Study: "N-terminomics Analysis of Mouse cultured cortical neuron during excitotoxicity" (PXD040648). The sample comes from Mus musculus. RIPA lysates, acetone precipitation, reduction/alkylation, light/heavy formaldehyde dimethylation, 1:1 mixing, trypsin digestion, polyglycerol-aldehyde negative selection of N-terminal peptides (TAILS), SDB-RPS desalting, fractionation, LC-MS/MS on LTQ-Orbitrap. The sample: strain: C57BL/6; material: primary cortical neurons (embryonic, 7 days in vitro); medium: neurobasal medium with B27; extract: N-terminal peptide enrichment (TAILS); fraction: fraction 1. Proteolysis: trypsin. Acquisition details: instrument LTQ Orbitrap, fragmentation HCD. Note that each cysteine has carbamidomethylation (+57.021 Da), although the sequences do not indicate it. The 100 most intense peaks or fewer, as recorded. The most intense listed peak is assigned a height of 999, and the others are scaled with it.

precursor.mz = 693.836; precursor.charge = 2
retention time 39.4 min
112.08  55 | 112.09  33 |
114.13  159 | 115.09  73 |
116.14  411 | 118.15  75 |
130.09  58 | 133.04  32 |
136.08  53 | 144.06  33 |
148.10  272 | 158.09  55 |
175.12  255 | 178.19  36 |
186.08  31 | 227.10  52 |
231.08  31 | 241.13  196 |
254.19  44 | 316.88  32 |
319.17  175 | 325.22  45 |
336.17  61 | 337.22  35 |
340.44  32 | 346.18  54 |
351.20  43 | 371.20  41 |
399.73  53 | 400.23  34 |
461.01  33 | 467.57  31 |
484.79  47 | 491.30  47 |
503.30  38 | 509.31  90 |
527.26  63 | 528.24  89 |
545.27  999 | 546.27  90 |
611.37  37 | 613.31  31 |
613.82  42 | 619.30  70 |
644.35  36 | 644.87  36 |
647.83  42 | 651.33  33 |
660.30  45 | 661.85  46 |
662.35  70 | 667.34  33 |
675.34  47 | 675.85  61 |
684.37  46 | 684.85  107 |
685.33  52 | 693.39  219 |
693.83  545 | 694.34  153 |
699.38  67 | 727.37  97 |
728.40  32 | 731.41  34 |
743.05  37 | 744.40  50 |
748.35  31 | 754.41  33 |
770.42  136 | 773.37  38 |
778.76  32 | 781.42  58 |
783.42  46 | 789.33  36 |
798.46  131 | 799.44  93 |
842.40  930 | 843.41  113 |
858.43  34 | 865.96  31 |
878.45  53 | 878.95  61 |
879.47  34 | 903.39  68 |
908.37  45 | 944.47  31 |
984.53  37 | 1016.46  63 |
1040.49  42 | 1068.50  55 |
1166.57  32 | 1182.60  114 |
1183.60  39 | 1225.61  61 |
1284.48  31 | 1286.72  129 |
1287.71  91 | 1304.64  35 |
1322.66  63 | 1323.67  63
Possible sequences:
1) (ac)-ATRLNEDPEGSR 0.99
Mods: acetylation on the N-terminus
Molecular formula: C55H91N19O23
Theoretical neutral mass: 1385.6535 Da
Matched intensity: 43%
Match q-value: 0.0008
Neutral mass: 1385.657 Da
What each peak is: y5 = 545.27; b7 = 842.40; prec(2+) = 693.83; y1 = 175.12; y3 = 319.17; b7 M+1 = 843.41; b6 = 727.37; y5 M+1 = 546.27; y5-NH3 = 528.24; y8 = 903.39; a6 = 699.38; y9 = 1016.46; y5-H2O = 527.26; b9 = 1068.50; y1-NH3 = 158.09; y6 = 660.30; a9 = 1040.49; b3 = 371.20; y7 = 789.33; Imm-R-NH3 = 112.09